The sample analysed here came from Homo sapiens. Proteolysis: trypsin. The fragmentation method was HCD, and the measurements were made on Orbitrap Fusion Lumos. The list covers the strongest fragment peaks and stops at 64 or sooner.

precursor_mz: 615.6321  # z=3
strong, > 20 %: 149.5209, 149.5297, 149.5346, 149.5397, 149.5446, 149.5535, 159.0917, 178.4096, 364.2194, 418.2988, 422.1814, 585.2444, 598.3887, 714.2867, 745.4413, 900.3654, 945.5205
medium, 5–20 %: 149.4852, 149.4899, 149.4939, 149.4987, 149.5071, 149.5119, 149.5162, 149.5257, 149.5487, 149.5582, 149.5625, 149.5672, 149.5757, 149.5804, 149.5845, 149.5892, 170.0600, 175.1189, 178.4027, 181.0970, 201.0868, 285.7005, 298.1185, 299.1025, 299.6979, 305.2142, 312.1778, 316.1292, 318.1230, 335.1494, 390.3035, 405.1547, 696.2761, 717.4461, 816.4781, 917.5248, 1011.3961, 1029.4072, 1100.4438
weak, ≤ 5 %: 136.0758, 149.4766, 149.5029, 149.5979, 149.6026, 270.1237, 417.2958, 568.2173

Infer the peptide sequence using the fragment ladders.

The precursor m/z of 615.6321 at charge 3+ translates to a neutral mass of 1843.874 Da.

For the y series, read from the C-terminus and start from water plus a proton (19.018):
y1 175.1189: +156.1011 = R
y2 335.1494: +160.0305 = C(+57.02)
y3 422.1814: +87.0320 = S
y4 585.2444: +163.0630 = Y
y5 714.2867: +129.0423 = E
y6 900.3654: +186.0787 = W
y7 1029.4072: +129.0418 = E
y8 1100.4438: +71.0366 = A
Step from the last y ion to MH+: 744.44 = a gap, left open

b ladder from the N-terminus, baseline proton = 1.007:
b1 418.2988: +417.2915 = L/I with the terminal +304.21
b? 745.4413: +327.1425 = a gap, left open
b? 816.4781: +71.0368 = A
b? 945.5205: +129.0424 = E

Together the steps give (+304.21)-L<327.1425>AEWEYSC(+57.02)R, with each open stretch written as its mass. Each L may be isoleucine.

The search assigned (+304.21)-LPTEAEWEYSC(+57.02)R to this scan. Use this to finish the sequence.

The gap of 327.1425 is PTE, calculated 327.143.
Its calculated mass is 1843.874 Da, and the precursor gives 1843.874.

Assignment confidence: 99%
Assigned peaks:
  175.1189 y1
  335.1494 y2
  422.1814 y3
  585.2444 y4
  714.2867 y5
  900.3654 y6
  1029.4072 y7
  1100.4438 y8
  418.2988 b1
  745.4413 b4
  816.4781 b5
  945.5205 b6
  318.1230 y2-NH3
  405.1547 y3-NH3
  568.2173 y4-NH3
  696.2761 y5-H2O
  1011.3961 y7-H2O
  598.3887 b3-H2O
  390.3035 a1
  717.4461 a4
  917.5248 a6
  201.0868 internal-EA
  298.1185 internal-EW-H2O
  316.1292 internal-EW
  136.0758 imm(Y)
  159.0917 imm(W)
  305.2142 cleaved tag